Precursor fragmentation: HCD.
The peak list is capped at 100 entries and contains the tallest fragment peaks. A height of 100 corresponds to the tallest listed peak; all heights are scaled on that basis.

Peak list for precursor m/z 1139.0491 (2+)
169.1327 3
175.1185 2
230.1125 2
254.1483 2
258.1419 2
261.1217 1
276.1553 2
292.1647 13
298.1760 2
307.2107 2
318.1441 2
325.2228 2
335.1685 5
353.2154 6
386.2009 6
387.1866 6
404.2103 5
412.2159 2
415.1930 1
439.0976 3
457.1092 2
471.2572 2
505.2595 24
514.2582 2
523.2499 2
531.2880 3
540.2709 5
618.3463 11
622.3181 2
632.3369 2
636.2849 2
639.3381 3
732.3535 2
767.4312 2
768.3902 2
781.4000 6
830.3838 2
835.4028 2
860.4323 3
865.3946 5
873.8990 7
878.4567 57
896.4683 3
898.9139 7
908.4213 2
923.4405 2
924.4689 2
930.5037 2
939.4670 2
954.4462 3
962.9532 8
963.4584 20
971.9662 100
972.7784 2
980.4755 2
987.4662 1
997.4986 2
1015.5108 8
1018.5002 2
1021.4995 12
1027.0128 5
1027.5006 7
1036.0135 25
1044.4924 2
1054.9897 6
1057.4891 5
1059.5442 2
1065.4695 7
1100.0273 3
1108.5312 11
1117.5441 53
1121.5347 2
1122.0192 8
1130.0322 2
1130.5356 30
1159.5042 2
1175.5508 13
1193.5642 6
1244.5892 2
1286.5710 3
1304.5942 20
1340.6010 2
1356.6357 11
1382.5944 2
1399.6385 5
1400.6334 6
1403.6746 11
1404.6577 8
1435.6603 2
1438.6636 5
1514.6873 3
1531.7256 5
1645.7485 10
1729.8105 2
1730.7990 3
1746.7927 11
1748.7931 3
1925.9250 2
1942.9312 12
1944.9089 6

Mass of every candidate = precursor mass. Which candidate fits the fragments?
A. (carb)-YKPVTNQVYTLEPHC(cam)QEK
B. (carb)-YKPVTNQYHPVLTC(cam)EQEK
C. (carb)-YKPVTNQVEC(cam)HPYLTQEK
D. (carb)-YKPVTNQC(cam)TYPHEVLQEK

C, peptide (carb)-YKPVTNQVEC(cam)HPYLTQEK. Match counts for b and y ions: 15 for A, 14 for B, 23 for C and 15 for D.

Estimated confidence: 0.99
Peak identities: 971.97 = y16++, 878.46 = y7, 1130.54 = prec-NH3++, 1036.01 = y17++, 505.26 = y4, 1304.59 = y10, 963.46 = y16-NH3++, 1175.55 = y9, 1942.93 = y16, 1746.79 = y14, 1403.67 = y11, 618.35 = y5, 1645.75 = y13, 962.95 = y16-H2O++, 1015.51 = y8, 1027.50 = y17-NH3++, 873.90 = y14++, 387.19 = y3-NH3, 386.20 = y3-H2O, 1400.63 = b11 M+1, 781.40 = y6, 404.21 = y3, 865.39 = y14-NH3++, 335.17 = b2, 1399.64 = b11, 1057.49 = b17-NH3++, 1531.73 = y12, 1027.01 = y17-H2O++, 531.29 = b4, 1514.69 = y12-NH3, 1286.57 = y10-H2O, 1729.81 = y14-NH3, 830.38 = b13++, 412.22 = int(PVTN), 318.14 = b2-NH3, 1382.59 = b11-NH3, 325.22 = int(KPV), 732.35 = int(PYLTQE), 923.44 = y15++, 632.34 = b5, 997.50 = y8-H2O, 276.16 = y2, 298.18 = int(PVT), 258.14 = y2-H2O, 1925.93 = y16-NH3, 1130.03 = prec-H2O++, 1244.59 = b10-H2O, 514.26 = b4-NH3, 230.11 = int(TQ), 261.12 = int(PY), 415.19 = b3-NH3